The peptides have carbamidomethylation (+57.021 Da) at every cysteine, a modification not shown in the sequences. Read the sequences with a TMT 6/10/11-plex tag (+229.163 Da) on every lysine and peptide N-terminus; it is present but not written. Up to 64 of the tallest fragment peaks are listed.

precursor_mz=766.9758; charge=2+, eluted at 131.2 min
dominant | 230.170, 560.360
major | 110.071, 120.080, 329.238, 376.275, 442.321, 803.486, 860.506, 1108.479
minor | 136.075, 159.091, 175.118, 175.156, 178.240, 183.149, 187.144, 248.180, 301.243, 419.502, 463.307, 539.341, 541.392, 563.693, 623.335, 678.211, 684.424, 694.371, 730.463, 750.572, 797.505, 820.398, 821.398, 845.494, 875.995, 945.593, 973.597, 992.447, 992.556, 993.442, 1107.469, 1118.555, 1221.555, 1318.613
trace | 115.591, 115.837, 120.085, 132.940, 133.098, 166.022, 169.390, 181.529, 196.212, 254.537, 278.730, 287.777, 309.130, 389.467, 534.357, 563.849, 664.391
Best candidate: VIVFDGIPSK (0.99)
Precursor error: -0.6 ppm | Explained intensity: 48% | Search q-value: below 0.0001 | Neutral mass: 1531.937 Da | Order not shown by the fragments: none
Assigned peaks: {"376.275": "y1 +K", "463.307": "y2 +S", "560.360": "y3 +P", "730.463": "y5 +GI", "845.494": "y6 +D", "992.556": "y7 +F", "329.238": "b1 +V", "442.321": "b2 +I", "541.392": "b3 +V", "803.486": "b5 +FD", "860.506": "b6 +G", "973.597": "b7 +I", "301.243": "a1", "945.593": "a7", "120.080": "imm F", "230.170": "tag ion"}

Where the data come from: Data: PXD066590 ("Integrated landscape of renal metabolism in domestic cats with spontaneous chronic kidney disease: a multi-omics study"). Species sampled: Felis catus. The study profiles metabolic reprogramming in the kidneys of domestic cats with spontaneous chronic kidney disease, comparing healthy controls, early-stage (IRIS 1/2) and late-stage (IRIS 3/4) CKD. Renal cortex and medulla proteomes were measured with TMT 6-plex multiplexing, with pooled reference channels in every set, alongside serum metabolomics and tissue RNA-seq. Sample details: material: kidney cortex. Proteins were subjected to digestion with trypsin. Note that the instrument was Orbitrap Fusion Lumos.